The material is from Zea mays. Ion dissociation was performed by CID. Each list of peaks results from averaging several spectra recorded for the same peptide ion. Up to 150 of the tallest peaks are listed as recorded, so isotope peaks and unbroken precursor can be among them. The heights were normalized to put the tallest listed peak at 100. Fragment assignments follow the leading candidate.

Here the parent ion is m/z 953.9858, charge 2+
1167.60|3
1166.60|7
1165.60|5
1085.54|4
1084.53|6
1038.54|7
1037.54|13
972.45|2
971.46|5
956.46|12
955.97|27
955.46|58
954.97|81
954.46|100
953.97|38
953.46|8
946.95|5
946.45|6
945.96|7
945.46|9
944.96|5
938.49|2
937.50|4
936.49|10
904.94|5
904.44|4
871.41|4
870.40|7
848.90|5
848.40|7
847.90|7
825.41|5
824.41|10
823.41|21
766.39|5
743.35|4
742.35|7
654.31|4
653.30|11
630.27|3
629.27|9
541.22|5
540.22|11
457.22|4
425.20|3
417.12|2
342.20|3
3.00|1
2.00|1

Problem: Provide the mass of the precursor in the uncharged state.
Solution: Taking the proton mass 1.00728 off the m/z and then multiplying by 2 gives 1905.957 Da.

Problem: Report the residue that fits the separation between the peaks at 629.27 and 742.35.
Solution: The match is leucine or isoleucine (L/I): gap 113.08, residue mass 113.08.

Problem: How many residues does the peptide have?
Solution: 17 residues in total.

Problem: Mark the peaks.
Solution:
| m/z | ion |
|---|---|
| 953.97 | prec(2+) |
| 823.41 | y7 |
| 1037.54 | y9 |
| 653.30 | y5 |
| 540.22 | y4 |
| 824.41 | y7 13C |
| 936.49 | y8 |
| 629.27 | b6 |
| 945.46 | prec-17(2+) |
| 945.96 | prec-17(2+) 13C |
| 1038.54 | y9 13C |
| 742.35 | b7 |
| 847.90 | y15(2+) |
| 848.40 | y15(2+) 13C |
| 870.40 | b8 |
| 1166.60 | y10 13C |
| 1084.53 | b10 |
| 946.45 | prec-17(2+) 13C2 |
| 1165.60 | y10 |
| 766.39 | y6 |
| 944.96 | prec-18(2+) |
| 946.95 | prec-17(2+) 13C3 |
| 904.94 | y16(2+) 13C |
| 848.90 | y15(2+) 13C2 |
| 825.41 | y7 13C2 |
| 541.22 | y4 13C |
| 971.46 | b9 |
| 937.50 | y8 13C |
| 457.22 | b4 |
| 743.35 | b7 13C |
| 1085.54 | b10 13C |
| 871.41 | b8 13C |
| 904.44 | y16(2+) |
| 654.31 | y5 13C |
| 342.20 | b3 |
| 630.27 | b6 13C |
| 1167.60 | y10 13C2 |
| 425.20 | y3 |
| 938.49 | y8 13C2 |
| 972.45 | b9 13C |
| 417.12 | int. EDGD |

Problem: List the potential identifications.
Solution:
#1 VLEDGDLQTLGLLDYDK (0.99)

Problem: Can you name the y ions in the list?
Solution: y3, y4, y5, y6, y7, y8, y9, y10, y15 and y16.

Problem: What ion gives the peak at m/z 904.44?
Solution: The ion observed at m/z 904.44 is y16(2+). It represents the last 16 residues (LEDGDLQTLGLLDYDK), charge 2+.

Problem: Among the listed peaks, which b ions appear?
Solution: b3, b4, b6, b7, b8, b9 and b10.